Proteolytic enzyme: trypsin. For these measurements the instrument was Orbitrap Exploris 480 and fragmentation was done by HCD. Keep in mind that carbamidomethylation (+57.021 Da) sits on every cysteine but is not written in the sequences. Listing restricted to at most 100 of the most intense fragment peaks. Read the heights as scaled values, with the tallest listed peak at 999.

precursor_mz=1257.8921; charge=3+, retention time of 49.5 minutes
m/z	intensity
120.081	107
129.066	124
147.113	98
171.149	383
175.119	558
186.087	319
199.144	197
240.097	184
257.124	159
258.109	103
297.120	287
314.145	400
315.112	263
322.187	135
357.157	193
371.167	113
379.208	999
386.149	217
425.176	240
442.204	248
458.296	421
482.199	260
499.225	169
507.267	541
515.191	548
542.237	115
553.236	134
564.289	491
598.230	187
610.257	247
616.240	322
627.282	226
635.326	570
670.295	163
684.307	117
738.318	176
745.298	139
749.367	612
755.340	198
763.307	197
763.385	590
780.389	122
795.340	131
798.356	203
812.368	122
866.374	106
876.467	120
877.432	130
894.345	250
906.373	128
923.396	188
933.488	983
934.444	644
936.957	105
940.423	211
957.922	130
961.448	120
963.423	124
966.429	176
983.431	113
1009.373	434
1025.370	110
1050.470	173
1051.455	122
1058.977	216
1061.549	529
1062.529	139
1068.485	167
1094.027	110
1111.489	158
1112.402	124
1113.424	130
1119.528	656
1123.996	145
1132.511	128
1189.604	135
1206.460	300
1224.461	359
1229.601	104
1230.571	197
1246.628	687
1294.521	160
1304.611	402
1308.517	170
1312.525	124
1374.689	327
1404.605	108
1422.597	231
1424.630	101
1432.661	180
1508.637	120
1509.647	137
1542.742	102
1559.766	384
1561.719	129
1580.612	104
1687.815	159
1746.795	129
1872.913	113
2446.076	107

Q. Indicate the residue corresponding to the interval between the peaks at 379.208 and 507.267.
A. A gap of 128.059 fits glutamine (Q), residue mass 128.059.

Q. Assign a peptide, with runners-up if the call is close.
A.
1. VTPGCAETFM[Oxidation]DSPVFGQGQGQEQGQGQGQGQGQGFR | 99%

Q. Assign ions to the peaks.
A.
175.119  y1 +R
322.187  y2 +F
379.208  y3 +G
507.267  y4 +Q
564.289  y5 +G
749.367  y7 +GQ
877.432  y8 +Q
934.444  y9 +G
1119.528  y11 +GQ
1304.611  y13 +GQ
1432.661  y14 +Q
1561.719  y15 +E
1746.795  y17 +GQ
966.429  y19++ +GQ
1058.977  y21++ +GQ
1132.511  y22++ +F
1230.571  y24++ +PV
963.423  b9
1312.525  b12 +M[Oxidation]DS
1508.637  b14 +PV
957.922  y19-NH3++
1050.470  y21-NH3++
1123.996  y22-NH3++
314.145  internal QGQ
315.112  internal PGC
371.167  internal GQGQ
386.149  internal PGCA
515.191  internal PGCAE
616.240  internal PGCAET
120.081  F immonium
1509.647  b14 isotope

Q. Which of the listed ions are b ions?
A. b9, b12 and b14.